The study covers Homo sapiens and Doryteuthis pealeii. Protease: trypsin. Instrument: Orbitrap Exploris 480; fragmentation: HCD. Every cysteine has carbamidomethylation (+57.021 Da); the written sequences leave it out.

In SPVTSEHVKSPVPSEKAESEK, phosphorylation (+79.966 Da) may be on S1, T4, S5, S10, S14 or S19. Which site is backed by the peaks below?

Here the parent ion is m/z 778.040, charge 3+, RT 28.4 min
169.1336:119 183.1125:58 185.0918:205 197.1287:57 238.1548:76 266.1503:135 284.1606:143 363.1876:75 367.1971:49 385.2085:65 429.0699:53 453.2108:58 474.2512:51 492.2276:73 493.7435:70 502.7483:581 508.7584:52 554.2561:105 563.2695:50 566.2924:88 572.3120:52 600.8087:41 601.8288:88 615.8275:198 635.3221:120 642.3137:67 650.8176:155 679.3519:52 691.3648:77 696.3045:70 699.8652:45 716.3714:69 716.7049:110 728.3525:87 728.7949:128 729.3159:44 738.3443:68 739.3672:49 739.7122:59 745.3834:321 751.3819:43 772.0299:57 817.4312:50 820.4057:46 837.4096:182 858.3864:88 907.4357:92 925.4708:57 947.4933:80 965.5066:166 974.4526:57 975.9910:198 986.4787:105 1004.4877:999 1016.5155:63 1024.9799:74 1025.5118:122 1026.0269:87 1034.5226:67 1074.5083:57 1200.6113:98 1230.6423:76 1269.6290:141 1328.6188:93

The modification is assigned to S10: SPVTSEHVKS[Phospho]PVPSEKAESEK. S10 accounts for y9++ at 502.7483, y9 at 1004.4877 and y11 at 1200.6113, which S14 cannot do. With the modification on S10 there is a fit to b7 at 738.3443, b8 at 837.4096 and b9 at 965.5066; with it on S5 there is not. b7 at 738.3443, b8 at 837.4096 and b9 at 965.5066 will fit S10 but will not fit T4.

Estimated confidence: 0.99
Matched peaks:
internal PV-CO	169.1336
b2	185.0918
internal PV	197.1287
b3-H2O	266.1503
b3	284.1606
y3	363.1876
b4-H2O	367.1971
b4	385.2085
internal SEHV	453.2108
b9-H2O++	474.2512
y4	492.2276
y9-H2O++	493.7435
y9++	502.7483
y5	563.2695
b11-H3PO4++	566.2924
y11++	600.8087
b12-H3PO4++	615.8275
y12-H3PO4++	635.3221
internal PSEKAE	642.3137
y6	691.3648
b7	738.3443
precursor-H3PO4+++	745.3834
precursor-H2O+++	772.0299
y15-H3PO4++	817.4312
y7	820.4057
b8	837.4096
y8	907.4357
y17-H3PO4++	925.4708
b9-H2O	947.4933
b9	965.5066
y17++	974.4526
y18-H3PO4++	975.9910
y9-H2O	986.4787
y9	1004.4877
y18++	1024.9799
b10-H3PO4	1034.5226
y19++	1074.5083
y11	1200.6113
b12-H3PO4	1230.6423
y12-H3PO4	1269.6290
b12	1328.6188